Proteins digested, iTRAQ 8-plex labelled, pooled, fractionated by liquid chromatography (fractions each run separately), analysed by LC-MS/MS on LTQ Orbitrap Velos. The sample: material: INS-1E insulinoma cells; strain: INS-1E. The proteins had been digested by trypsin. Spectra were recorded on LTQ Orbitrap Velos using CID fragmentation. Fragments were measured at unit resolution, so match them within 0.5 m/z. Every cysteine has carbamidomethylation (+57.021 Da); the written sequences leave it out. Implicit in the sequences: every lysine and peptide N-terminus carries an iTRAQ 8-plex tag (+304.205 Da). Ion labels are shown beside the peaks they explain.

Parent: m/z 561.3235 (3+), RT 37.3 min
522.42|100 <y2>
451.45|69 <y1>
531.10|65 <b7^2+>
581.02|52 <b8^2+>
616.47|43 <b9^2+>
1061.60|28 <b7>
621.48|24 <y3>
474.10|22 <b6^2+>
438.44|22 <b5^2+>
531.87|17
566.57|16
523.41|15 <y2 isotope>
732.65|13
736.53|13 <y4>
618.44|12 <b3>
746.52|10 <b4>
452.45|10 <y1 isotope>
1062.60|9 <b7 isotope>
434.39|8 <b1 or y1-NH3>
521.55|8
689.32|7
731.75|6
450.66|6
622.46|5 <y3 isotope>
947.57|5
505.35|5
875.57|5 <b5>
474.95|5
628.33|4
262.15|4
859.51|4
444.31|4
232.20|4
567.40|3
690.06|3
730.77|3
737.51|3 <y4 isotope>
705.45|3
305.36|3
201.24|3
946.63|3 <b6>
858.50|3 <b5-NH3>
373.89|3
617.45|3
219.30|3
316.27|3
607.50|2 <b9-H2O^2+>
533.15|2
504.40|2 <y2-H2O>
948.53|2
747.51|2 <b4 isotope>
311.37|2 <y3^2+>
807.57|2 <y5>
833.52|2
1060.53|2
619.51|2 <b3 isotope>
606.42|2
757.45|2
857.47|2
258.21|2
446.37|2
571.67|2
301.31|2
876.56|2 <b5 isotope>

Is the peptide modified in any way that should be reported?
None.

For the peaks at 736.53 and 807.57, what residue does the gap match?
That is a gap of 71.04, so it matches alanine (A) (residue mass 71.04).

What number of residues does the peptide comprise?
10 amino acid residues.

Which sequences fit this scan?
* EALQEADVAK (prob. 99%)

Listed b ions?
b3, b4, b5, b6, b7, b8 and b9.

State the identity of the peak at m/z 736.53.
The peak at m/z 736.53 is assigned to y4, which represents the last 4 residues (DVAK), charge 1+.

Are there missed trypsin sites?
Zero.